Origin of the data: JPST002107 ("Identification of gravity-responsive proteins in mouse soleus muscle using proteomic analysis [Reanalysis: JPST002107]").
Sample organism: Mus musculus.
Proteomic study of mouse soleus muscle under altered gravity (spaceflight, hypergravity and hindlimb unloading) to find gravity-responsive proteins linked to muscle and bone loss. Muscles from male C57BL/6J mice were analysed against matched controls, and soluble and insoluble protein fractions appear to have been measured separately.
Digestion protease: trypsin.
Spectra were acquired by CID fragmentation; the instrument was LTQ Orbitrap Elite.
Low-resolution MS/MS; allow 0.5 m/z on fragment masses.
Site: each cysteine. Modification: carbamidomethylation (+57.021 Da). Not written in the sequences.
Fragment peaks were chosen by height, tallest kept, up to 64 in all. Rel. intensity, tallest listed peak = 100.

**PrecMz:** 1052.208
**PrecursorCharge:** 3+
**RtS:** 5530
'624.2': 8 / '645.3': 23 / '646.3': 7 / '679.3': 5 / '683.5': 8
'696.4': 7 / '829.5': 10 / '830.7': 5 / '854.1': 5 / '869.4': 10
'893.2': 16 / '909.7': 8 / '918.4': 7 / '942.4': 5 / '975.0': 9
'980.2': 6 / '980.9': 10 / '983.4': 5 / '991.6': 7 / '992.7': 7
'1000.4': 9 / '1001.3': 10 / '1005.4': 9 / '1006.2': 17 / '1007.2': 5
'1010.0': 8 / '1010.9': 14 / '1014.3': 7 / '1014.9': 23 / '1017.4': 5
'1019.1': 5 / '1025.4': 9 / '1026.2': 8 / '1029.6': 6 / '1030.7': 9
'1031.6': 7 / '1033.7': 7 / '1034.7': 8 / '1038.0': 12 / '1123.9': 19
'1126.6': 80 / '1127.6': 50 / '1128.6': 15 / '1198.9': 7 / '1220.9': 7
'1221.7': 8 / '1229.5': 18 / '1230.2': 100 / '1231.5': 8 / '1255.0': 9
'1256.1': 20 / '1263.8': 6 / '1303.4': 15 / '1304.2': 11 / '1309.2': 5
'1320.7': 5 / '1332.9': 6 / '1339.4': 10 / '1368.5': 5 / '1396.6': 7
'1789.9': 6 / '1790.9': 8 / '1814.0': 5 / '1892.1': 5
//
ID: TNFDAFPDKVAIQ(+0.98)LNDTHPSLAIPELMR
Match probability: 45%
Competing matches: TNFDAFPDKVAIQLN(+0.98)DTHPSLAIPELMR, probability 40%
Same sequence; the site is what is uncertain.
Explained peaks for the leading candidate: 645.3 (y5), 646.3 (y5 13C), 679.3 (b6-NH3), 696.4 (b6), 829.5 (y7), 854.1 (y15²⁺), 893.2 (y24³⁺), 918.4 (y16²⁺), 942.4 (y8), 975.0 (y17²⁺), 980.9 (y26³⁺), 1006.2 (b18-H2O²⁺), 1010.9 (y18²⁺), 1014.9 (b18²⁺), 1029.6 (y9), 1123.9 (y20²⁺), 1126.6 (y10), 1127.6 (y10 13C), 1230.2 (y22²⁺), 1256.1 (b23²⁺), 1263.8 (y11), 1339.4 (y24²⁺), 1368.5 (b25²⁺), 1396.6 (y25²⁺), 1790.9 (b16), 1892.1 (b17)